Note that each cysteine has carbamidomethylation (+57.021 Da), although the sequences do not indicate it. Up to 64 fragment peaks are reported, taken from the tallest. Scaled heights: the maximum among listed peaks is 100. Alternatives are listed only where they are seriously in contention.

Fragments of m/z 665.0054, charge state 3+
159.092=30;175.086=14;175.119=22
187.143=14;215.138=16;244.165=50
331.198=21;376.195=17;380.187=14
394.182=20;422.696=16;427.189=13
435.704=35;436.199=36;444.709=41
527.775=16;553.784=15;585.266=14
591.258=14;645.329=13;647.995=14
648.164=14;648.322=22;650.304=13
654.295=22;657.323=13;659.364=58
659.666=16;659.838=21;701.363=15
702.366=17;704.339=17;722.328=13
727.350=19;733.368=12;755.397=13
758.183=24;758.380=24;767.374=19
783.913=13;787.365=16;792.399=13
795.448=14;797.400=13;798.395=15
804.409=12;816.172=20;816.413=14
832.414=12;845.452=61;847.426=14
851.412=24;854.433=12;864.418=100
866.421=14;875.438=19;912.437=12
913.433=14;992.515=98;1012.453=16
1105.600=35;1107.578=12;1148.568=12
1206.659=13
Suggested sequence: NGGGHINHTIFWTNLSPK 90%
Modified residues: none
Theoretical neutral mass: 1991.9966 Da
Intensity explained: 43%
Cleavages seen: 8 of 17
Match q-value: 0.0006
Taxon: Mus musculus
Precursor neutral mass: 1991.994 Da
Order not shown by the fragments: N1-N7, T13-L15, P17-K18
Labelled peaks: y8 = 992.515; y7 = 845.452; y6 = 659.364; y2 = 244.165; b9 2+ = 444.709; b9-NH3 2+ = 436.199; y9 = 1105.600; b9-H2O 2+ = 435.704; W immonium = 159.092; y3 = 331.198; b8 2+ = 394.182; b16 2+ = 875.438; b8 = 787.365; int(TI) = 215.138; int(TI-CO) = 187.143; b16-H2O 2+ = 866.421; y10 = 1206.659; b7 = 650.304; b11 = 1148.568

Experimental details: Species of origin: Mus musculus. Recorded for this sample: material: tibialis anterior muscle (pooled); extract: diGly (K-ε-GG) ubiquitin remnant peptide enrichment. Cleavage enzyme: trypsin. Mass spectrometer Orbitrap Fusion Lumos, fragmentation HCD.